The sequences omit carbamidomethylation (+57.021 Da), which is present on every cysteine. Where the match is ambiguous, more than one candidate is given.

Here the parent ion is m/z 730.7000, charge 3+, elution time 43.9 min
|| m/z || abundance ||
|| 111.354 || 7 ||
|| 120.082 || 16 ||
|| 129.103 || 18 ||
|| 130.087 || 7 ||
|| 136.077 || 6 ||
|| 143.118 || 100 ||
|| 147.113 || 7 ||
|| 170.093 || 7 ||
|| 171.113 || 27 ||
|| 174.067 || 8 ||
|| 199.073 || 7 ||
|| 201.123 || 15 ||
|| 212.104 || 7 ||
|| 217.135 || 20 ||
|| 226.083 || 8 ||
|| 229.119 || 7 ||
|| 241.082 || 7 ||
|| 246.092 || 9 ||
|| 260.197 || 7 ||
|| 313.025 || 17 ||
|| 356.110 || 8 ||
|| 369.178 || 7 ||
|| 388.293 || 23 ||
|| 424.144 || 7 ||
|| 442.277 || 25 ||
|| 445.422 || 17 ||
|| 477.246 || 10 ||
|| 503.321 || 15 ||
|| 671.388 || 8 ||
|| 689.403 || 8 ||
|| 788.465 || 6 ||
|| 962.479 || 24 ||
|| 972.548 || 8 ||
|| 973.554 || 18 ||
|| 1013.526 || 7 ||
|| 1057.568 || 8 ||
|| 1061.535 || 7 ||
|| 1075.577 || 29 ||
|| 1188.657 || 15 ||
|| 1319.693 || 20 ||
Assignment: AVENGSEALMILDDQTN(+0.98)KLK, probability 0.85
Molecular formula: C92H156N24O35S
Calculated mass: 2189.0886 Da
Error: -4.7 ppm
Cleavages seen: 9 of 19
From protein: Disabled homolog 2 (DAB2, P98082)
Taxon: Homo sapiens
Observed mass: 2189.078 Da
Fragment ions:
mz,ion
147.113,y1
260.197,y2
388.293,y3
503.321,y4
962.479,y8
1075.577,y9
1188.657,y10
1319.693,y11
171.113,b2
129.103,y1-H2O
130.087,y1-NH3
1057.568,y9-H2O
143.118,a2
201.123,internal VE-CO
229.119,internal VE

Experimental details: The sample originates from Homo sapiens. The sample was digested using trypsin. Fragmentation: HCD.